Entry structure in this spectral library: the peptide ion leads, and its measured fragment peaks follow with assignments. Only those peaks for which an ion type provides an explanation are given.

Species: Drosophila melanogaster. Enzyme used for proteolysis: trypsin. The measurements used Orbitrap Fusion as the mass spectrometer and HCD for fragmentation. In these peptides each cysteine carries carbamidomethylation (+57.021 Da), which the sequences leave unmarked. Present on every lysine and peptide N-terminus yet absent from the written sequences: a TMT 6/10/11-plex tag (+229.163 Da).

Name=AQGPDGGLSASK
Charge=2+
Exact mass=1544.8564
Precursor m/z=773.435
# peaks
230.170: 999 = whole tag
273.212: 228 = a1
301.207: 398 = b1
376.276: 248 = y1
401.270: 114 = a2
429.265: 382 = b2
458.293: 62 = a3
463.307: 201 = y2
486.289: 213 = b3
534.344: 148 = y3
621.378: 238 = y4
698.366: 352 = b5
755.388: 57 = b6
791.482: 72 = y6
812.409: 82 = b7
848.503: 409 = y7
849.505: 415 = y7 iso1
1060.585: 65 = y9
1117.604: 122 = y10
END
Confidence in the match: near certain, 99%

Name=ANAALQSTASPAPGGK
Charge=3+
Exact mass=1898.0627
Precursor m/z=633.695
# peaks
141.102: 120 = int(PA-CO)
169.097: 126 = int(PA)
185.092: 80 = int(SP)
230.170: 730 = whole tag
242.150: 133 = int(LQ)
294.189: 498 = y4^2+
301.207: 64 = b1
376.275: 245 = y1
415.250: 120 = b2
433.297: 164 = y2
458.292: 73 = a3
486.287: 341 = b3
490.318: 491 = y3
529.330: 81 = a4
557.324: 999 = b4
587.371: 967 = y4
658.408: 155 = y5
670.408: 542 = b5
755.461: 256 = y6
798.465: 231 = b6
885.496: 104 = b7
968.536: 86 = b8-H2O
END
Confidence in the match: near certain, 99%

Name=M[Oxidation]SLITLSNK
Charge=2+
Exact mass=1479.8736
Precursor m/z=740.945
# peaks
230.170: 453 = whole tag
376.275: 108 = y1
377.205: 61 = b1
400.240: 75 = b2-CH4SO
490.317: 73 = y2
513.323: 132 = b3-CH4SO
577.350: 94 = y3
626.408: 74 = b4-CH4SO
690.435: 79 = y4
708.945: 999 = p-CH4SO^2+
727.456: 74 = b5-CH4SO
791.481: 125 = y5
840.539: 45 = b6-CH4SO
904.566: 89 = y6
1017.650: 104 = y7
1104.683: 70 = y8
END
Confidence in the match: near certain, 99%